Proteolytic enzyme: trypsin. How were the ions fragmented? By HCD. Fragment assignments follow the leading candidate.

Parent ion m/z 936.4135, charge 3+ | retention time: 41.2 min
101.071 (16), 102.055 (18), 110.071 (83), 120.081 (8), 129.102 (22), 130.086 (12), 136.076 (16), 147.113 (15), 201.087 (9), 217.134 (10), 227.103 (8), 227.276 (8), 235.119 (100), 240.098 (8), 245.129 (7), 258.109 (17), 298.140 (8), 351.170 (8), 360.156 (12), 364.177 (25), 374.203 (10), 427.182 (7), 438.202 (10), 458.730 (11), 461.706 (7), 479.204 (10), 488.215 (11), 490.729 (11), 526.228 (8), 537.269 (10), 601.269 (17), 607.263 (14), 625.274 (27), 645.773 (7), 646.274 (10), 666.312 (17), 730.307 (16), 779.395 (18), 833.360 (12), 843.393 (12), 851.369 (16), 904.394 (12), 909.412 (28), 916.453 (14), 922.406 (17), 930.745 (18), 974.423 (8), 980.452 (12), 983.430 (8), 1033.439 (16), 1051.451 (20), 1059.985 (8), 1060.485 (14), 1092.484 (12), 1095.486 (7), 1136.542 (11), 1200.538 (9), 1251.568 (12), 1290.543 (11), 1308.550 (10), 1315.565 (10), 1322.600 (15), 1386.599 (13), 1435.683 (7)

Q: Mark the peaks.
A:
imm. Q	101.071
imm. E	102.055
imm. H	110.071
imm. F	120.081
y1-H2O	129.102
y1-NH3	130.086
imm. Y	136.076
y1	147.113
internal EA	201.087
internal PF-CO	217.134
internal PE	227.103
b2	235.119
internal EQ-H2O	240.098
internal PF	245.129
internal EQ	258.109
internal PEA	298.140
y3	351.170
internal PFD	360.156
b3-H2O	364.177
y4-CH4SO	374.203
internal PEAE	427.182
y4	438.202
y8-CH4SO 2+	458.730
b8 2+	461.706
b4-H2O	479.204
internal PFDQ	488.215
y8 2+	490.729
b9 2+	526.228
y5-CH4SO	537.269
y5	601.269
b5-H2O	607.263
b5	625.274
b11-H2O 2+	645.773
b11-H2O 2+ 13C	646.274
y6-CH4SO	666.312
y6	730.307
y7-CH4SO	779.395
b7-H2O	833.360
y7	843.393
b7	851.369
b8-H2O	904.394
y8-CH4SO	916.453
b8	922.406
prec-NH3 3+	930.745
y8	980.452
b9-H2O	1033.439
b9	1051.451
y10-CH4SO	1136.542
y10	1200.538
y11-CH4SO	1251.568
b11-H2O	1290.543
b11	1308.550
y11	1315.565
y12-CH4SO	1322.600
y12	1386.599
y13-CH4SO	1435.683

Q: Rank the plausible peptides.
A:
  HPFDQPEAEQELADGYHIEYSGM[Oxidation]K 99%

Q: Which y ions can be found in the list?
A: y1, y3, y4, y5, y6, y7, y8, y10, y11 and y12.

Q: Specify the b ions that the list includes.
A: b2, b5, b7, b8, b9 and b11.